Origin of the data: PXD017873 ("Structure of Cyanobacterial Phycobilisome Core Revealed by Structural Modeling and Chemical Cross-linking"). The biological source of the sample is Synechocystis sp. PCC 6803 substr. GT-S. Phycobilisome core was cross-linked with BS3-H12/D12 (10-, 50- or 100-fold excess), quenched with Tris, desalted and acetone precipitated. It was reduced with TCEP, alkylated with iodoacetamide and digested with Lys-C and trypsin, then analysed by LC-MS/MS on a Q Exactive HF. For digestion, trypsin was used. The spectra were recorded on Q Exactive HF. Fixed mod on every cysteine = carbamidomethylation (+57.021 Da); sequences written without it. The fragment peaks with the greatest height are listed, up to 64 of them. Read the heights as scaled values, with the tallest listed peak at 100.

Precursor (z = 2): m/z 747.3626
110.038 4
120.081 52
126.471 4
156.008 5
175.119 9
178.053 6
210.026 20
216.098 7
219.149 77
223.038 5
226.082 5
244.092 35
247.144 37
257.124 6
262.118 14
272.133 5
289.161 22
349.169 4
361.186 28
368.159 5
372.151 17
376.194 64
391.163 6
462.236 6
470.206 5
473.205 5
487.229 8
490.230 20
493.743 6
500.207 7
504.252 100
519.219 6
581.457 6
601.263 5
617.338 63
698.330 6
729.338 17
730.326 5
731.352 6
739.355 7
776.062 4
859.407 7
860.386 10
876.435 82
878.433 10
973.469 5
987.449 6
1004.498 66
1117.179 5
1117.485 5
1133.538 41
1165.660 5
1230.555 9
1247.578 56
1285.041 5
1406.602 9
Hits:
1. VFNEQQMIQSNR (confidence 99%)
PTMs: none
Elemental formula: C62H100N20O21S
Error: +0.9 ppm
Intensity explained: 84%
Cleavages seen: 9 of 11
Taxon: Synechocystis sp.
Precursor neutral mass: 1492.711 Da
What each peak is:
110.038 4 n/a
120.081 52 imm(F)
126.471 4 n/a
156.008 5 n/a
175.119 9 y1
178.053 6 n/a
210.026 20 n/a
216.098 7 internal-QS
219.149 77 a2
223.038 5 n/a
226.082 5 internal-NE-H2O
244.092 35 internal-NE
247.144 37 b2
257.124 6 internal-QQ
262.118 14 internal-FN
272.133 5 y2-NH3
289.161 22 y2
349.169 4 n/a
361.186 28 b3
368.159 5 n/a
372.151 17 internal-NEQ
376.194 64 y3
391.163 6 internal-FNE
462.236 6 a4
470.206 5 n/a
473.205 5 b4-NH3
487.229 8 y4-NH3
490.230 20 b4
493.743 6 y8-H2O²⁺
500.207 7 internal-NEQQ
504.252 100 y4
519.219 6 internal-FNEQ
581.457 6 n/a
601.263 5 b5-NH3
617.338 63 y5
698.330 6 n/a
729.338 17 n/a
730.326 5 n/a
731.352 6 y6-NH3
739.355 7 n/a
776.062 4 n/a
859.407 7 y7-NH3
860.386 10 n/a
876.435 82 y7
878.433 10 n/a
973.469 5 n/a
987.449 6 n/a
1004.498 66 y8
1117.179 5 n/a
1117.485 5 n/a
1133.538 41 y9
1165.660 5 n/a
1230.555 9 y10-NH3
1247.578 56 y10
1285.041 5 n/a
1406.602 9 n/a